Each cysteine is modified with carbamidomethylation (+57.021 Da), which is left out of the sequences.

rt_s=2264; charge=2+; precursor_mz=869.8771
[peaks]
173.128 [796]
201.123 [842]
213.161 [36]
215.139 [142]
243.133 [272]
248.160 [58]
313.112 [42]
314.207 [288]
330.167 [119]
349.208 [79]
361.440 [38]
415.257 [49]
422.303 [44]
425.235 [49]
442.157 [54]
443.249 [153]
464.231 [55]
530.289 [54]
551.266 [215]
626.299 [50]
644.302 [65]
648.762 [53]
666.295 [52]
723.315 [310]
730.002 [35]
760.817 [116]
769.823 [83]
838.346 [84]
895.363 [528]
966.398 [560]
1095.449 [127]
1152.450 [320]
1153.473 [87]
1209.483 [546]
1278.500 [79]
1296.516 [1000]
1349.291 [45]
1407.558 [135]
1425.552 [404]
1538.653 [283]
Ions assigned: 248.16 (y_2) | 349.21 (y_3) | 464.23 (y_4) | 551.27 (y_5) | 666.30 (y_6) | 723.32 (y_7) | 838.35 (y_8) | 895.36 (y_9) | 966.40 (y_10) | 1095.45 (y_11) | 1209.48 (y_13) | 1296.52 (y_14) | 648.76 (y_14++) | 1425.55 (y_15) | 1538.65 (y_16) | 769.82 (y_16++) | 201.12 (b_2) | 314.21 (b_3) | 443.25 (b_4) | 1278.50 (y_14-H2O) | 1407.56 (y_15-H2O) | 760.82 (y_16-H2O++) | 425.24 (b_4-H2O) | 173.13 (a_2) | 415.26 (a_4) | 213.16 (int VL) | 215.14 (int LE-CO) | 243.13 (int LE) | 330.17 (int LES)
What it could be:
- TVLESGGEAGDGDSDTTK 99%
PTMs: none; Calculated mass: 1737.7541 Da; Error: -8.3 ppm; Intensity explained: 90%; Cleavages seen: 14 of 17; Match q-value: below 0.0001; Order taken from the database: T1-V2, T17-K18

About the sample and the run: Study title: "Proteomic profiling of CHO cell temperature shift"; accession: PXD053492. The biological material was derived from Cricetulus griseus. Sample conditions: strain: CHO-K1 (monoclonal antibody producing); material: cells; medium: SFM-II; treatment: 37 °C (no shift). The proteins had been digested by trypsin. Recorded with HCD fragmentation (instrument: Orbitrap Eclipse).